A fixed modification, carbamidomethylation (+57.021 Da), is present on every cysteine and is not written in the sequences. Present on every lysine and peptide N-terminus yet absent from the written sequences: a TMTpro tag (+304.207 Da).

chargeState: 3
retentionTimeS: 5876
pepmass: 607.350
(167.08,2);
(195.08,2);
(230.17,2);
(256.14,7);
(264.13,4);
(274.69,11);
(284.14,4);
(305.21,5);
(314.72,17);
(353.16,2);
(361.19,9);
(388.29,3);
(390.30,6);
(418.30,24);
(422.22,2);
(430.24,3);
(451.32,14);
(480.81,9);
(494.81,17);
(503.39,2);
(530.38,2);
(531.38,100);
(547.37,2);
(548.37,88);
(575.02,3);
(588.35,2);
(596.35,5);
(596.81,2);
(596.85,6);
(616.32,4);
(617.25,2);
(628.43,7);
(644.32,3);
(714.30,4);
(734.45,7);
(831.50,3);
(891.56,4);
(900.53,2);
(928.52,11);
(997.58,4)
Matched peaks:
  256.14 internal PW-CO
  274.69 y2++
  284.14 internal PW
  305.21 cleaved tag
  390.30 a1
  418.30 b1
  451.32 y1
  503.39 a2
  531.38 b2
  548.37 y2
  596.35 y8-H3PO4++
  596.81 y7++
  596.85 y8-H3PO4++ isotope
  628.43 b3
  734.45 y3
  831.50 y4
  891.56 b6-H3PO4
  900.53 y5-H3PO4
  997.58 y6-H3PO4
Leading candidate: ILPPPS(ph)PWPK (almost certain, 99%)
PTMs: phosphorylation on S6; Elemental formula: C73[13C]14H137N14[15N]4O21P; Theoretical neutral mass: 1819.0294 Da; Cleavages seen: 7 of 9; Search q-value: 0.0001; Source protein: ADP-ribosylation factor-binding protein GGA2 (GGA2, Q9UJY4); Protein positions: 172-181

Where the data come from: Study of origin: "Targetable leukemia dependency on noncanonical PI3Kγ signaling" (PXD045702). Sample from Homo sapiens. Experimental condition: extract: phosphopeptide enrichment (Fe-NTA). Enzymatic digestion was performed using trypsin. Which instrument and fragmentation? Orbitrap Fusion Lumos and HCD.